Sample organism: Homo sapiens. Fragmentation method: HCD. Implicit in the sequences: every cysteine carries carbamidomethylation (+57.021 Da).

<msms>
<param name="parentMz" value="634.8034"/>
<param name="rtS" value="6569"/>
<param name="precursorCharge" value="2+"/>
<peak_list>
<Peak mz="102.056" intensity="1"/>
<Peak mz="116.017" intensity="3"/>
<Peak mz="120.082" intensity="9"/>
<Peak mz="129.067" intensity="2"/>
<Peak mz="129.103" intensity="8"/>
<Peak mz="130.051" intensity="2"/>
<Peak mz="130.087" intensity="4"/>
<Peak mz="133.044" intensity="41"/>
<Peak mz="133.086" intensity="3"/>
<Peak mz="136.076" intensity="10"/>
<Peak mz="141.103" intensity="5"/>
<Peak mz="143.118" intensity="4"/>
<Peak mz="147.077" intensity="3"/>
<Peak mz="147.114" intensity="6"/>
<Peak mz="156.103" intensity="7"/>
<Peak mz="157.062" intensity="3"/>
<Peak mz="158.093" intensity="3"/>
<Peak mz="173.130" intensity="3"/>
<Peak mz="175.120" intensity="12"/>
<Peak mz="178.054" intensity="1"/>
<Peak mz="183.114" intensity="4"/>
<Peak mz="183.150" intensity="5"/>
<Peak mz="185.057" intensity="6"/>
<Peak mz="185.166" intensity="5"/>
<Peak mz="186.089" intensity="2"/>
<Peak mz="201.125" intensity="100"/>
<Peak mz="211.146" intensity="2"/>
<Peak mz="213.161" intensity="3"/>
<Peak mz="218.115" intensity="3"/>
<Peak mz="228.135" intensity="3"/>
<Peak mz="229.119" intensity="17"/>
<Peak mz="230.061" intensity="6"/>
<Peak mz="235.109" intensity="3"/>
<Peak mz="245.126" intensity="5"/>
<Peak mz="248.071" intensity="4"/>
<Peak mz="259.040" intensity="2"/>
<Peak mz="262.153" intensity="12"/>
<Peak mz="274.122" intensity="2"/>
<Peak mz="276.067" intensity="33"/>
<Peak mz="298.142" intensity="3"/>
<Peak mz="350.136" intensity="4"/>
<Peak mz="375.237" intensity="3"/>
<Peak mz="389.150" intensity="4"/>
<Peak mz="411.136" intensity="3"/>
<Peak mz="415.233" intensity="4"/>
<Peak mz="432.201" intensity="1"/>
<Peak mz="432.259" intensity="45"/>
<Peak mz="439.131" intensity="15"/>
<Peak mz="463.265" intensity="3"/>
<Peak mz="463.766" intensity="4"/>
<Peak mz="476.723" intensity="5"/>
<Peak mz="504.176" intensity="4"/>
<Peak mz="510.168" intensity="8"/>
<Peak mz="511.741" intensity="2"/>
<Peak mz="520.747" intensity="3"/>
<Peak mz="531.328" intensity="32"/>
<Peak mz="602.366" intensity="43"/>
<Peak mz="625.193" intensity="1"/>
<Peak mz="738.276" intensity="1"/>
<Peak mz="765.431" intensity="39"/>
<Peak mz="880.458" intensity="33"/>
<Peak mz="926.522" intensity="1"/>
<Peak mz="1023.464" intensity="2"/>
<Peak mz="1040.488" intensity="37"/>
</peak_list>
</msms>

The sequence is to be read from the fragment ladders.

The 2+ precursor ion, m/z 634.8034, has neutral mass 1267.592 Da.

We read the y series from the C-terminus, starting from water plus a proton (19.018):
y1 175.120: +156.102 = R
y2 262.153: +87.033 = S
y3 375.237: +113.084 = L/I
y4 432.259: +57.022 = G
y5 531.328: +99.069 = V
y6 602.366: +71.038 = A
y7 765.431: +163.065 = Y
y8 880.458: +115.027 = D
y9 1040.488: +160.030 = C(+57.02)
What remains between the final y ion and the whole peptide (MH+)? 228.11 = a gap that fits D + L/I, or E + V, or M + P (order open)

b ladder as read from the N-terminus, with a proton (1.007) as the base:
b2 229.119: +228.112 = a gap that fits D + L/I, or E + V, or M + P (order open)
b3 389.150: +160.031 = C(+57.02)
b4 504.176: +115.026 = D
b6 738.276: +234.100 = a gap that fits A + Y, or F + S, or H + P (order open)

The steps fix [228.112 Da]CDYAVGLSR, where a mass stands for residues that they leave open. Leu and Ile weigh the same, so both are written L.

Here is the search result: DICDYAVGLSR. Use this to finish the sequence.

- DI: calculated 228.111, observed 228.112
Whole peptide: calculated 1267.587 Da, measured 1267.592.

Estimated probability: 99%
Peak labels:
m/z 133.044: Imm-C(cam)
m/z 136.076: Imm-Y
m/z 158.093: y1-NH3
m/z 175.120: y1
m/z 201.125: a2
m/z 228.135: internal-AVG
m/z 229.119: b2
m/z 235.109: internal-YA
m/z 245.126: y2-NH3
m/z 248.071: internal-CD-CO
m/z 262.153: y2
m/z 274.122: internal-IC
m/z 276.067: internal-CD
m/z 350.136: internal-DYA
m/z 375.237: y3
m/z 389.150: b3
m/z 415.233: y4-NH3
m/z 432.259: y4
m/z 439.131: internal-CDY
m/z 504.176: b4
m/z 510.168: internal-CDYA
m/z 511.741: y9-H2O++
m/z 520.747: y9++
m/z 531.328: y5
m/z 602.366: y6
m/z 738.276: b6
m/z 765.431: y7
m/z 880.458: y8
m/z 1023.464: y9-NH3
m/z 1040.488: y9